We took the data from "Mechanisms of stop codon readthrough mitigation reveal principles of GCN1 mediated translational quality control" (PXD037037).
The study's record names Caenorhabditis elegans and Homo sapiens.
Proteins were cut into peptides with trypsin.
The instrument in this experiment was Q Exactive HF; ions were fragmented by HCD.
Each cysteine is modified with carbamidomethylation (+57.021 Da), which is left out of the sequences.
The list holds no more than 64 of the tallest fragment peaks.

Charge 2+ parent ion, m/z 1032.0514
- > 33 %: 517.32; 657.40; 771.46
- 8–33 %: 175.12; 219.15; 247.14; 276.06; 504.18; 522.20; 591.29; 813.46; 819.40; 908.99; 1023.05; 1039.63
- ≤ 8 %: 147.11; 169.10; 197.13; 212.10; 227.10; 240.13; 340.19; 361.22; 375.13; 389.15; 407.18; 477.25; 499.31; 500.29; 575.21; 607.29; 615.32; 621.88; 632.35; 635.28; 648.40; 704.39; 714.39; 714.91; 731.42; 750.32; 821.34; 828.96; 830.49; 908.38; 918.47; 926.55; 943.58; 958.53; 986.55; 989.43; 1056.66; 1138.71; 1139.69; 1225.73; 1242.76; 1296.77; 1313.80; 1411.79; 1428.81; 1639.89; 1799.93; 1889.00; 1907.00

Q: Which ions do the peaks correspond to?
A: 175.12 -> y1, 219.15 -> a2, 247.14 -> b2, 276.06 -> CD internal, 375.13 -> VCD internal, 389.15 -> CDL internal, 407.18 -> b3, 499.31 -> y4-H2O, 500.29 -> y4-NH3, 504.18 -> CDLD internal, 517.32 -> y4, 522.20 -> b4, 607.29 -> a5, 615.32 -> y5-NH3, 621.88 -> y11²⁺, 632.35 -> y5, 635.28 -> b5, 648.40 -> y12-H2O²⁺, 657.40 -> y12²⁺, 714.39 -> y6-NH3, 714.91 -> y13²⁺, 731.42 -> y6, 750.32 -> b6, 771.46 -> y14²⁺, 813.46 -> y7-NH3, 821.34 -> b7, 828.96 -> y15²⁺, 830.49 -> y7, 908.38 -> b8, 908.99 -> y16²⁺, 926.55 -> y8-NH3, 943.58 -> y8, 958.53 -> y17²⁺, 989.43 -> b9-H2O, 1023.05 -> prec-H2O²⁺, 1039.63 -> y9-NH3, 1056.66 -> y9, 1138.71 -> y10-NH3, 1225.73 -> y11-NH3, 1242.76 -> y11, 1296.77 -> y12-NH3, 1313.80 -> y12, 1411.79 -> y13-NH3, 1428.81 -> y13, 1639.89 -> y15-NH3, 1799.93 -> y16-NH3, 1889.00 -> b17

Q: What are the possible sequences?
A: FVCDLDASVLLVVDSVRR (secure, 99%)

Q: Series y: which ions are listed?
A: y1, y4, y5, y6, y7, y8, y9, y11, y12, y13, y14, y15, y16 and y17.